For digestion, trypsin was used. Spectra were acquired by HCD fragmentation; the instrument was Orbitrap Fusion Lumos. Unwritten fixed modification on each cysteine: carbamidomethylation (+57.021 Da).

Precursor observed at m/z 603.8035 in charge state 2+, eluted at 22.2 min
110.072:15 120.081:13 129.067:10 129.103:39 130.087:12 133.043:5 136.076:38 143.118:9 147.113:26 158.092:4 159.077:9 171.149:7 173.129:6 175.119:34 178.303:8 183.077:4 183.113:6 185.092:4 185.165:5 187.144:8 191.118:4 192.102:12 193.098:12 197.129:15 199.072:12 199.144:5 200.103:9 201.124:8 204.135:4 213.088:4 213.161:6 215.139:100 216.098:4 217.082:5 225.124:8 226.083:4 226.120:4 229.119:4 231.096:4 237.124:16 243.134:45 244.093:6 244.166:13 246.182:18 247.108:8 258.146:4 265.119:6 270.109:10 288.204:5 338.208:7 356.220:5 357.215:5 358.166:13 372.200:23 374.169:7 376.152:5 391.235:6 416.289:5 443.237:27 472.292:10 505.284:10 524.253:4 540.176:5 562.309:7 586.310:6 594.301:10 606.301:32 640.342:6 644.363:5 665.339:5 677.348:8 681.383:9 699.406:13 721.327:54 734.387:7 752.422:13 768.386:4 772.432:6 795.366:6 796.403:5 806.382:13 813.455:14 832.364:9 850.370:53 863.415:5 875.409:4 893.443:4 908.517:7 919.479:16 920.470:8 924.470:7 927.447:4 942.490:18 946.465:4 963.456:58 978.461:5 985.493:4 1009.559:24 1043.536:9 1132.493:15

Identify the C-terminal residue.
Lysine, symbol K.

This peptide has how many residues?
The peptide has 11 residues.

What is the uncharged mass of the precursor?
The expression (m/z − 1.00728) × 2 evaluates to 1205.592 Da.

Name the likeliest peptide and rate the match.
YTENGPEGLVK [confident, 99%]

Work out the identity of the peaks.
129.103: y1-H2O, 130.087: y1-NH3, 136.076: imm Y, 147.113: y1, 237.124: a2, 246.182: y2, 247.108: b2-H2O, 265.119: b2, 376.152: b3-H2O, 416.289: y4, 699.406: y7, 813.455: y8, 942.490: y9, 1043.536: y10

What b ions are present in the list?
b2.